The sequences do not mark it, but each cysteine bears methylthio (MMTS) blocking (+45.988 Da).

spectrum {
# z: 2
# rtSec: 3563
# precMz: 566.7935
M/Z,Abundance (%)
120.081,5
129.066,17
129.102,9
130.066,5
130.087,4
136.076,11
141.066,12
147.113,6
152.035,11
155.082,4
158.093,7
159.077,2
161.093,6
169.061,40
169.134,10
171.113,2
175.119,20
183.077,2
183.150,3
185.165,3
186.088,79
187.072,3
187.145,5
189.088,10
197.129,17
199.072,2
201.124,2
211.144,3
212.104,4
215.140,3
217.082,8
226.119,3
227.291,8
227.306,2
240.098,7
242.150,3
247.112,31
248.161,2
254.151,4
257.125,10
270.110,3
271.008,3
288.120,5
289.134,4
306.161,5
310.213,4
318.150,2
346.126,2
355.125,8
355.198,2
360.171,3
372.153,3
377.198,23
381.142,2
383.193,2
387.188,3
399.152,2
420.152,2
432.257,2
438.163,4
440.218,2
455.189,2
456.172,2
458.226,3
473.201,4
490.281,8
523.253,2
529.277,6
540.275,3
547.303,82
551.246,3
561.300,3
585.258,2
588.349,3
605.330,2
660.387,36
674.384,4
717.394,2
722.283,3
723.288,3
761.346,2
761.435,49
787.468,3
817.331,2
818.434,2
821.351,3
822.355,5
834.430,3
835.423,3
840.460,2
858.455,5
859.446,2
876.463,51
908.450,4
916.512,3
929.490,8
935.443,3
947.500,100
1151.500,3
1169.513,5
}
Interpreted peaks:
y(1): 175.119
y(2): 306.161
y(3): 377.198
y(4): 490.281
y(5): 547.303
y(6): 660.387
y(7): 761.435
y(8): 876.463
y(9): 947.500
b(2): 186.088
b(3): 257.125
b(4): 372.153
b(5): 473.201
y(2)-NH3: 289.134
y(3)-NH3: 360.171
y(8)-H2O: 858.455
y(9)-H2O: 929.490
y(10)-H2O²⁺: 529.277
b(2)-NH3: 169.061
b(3)-NH3: 240.098
b(4)-NH3: 355.125
b(5)-H2O: 455.189
b(5)-NH3: 456.172
a(2): 158.093
AD-CO internal: 159.077
IG internal: 171.113
AD internal: 187.072
TI-CO internal: 187.145
DT-CO internal: 189.088
TI-H2O internal: 197.129
DT-H2O internal: 199.072
TI internal: 215.140
DT internal: 217.082
GIA internal: 242.150
ADT-H2O internal: 270.110
ADT internal: 288.120
DTIG internal: 387.188
Leading candidate: GQADTIGIAMR (very strong)
Calculated mass: 1131.5706 Da
Mass error: +1.6 ppm
Intensity explained: 70%
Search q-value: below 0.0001
Protein: DNA-directed RNA polymerase subunit alpha (rpoA, P56762)
Residues: 40-50
Species: Arabidopsis thaliana
Neutral mass: 1131.572 Da

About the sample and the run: The material is from Arabidopsis thaliana. The proteins had been digested by trypsin. MS instrument: Orbitrap Exploris 480 | fragmentation: HCD.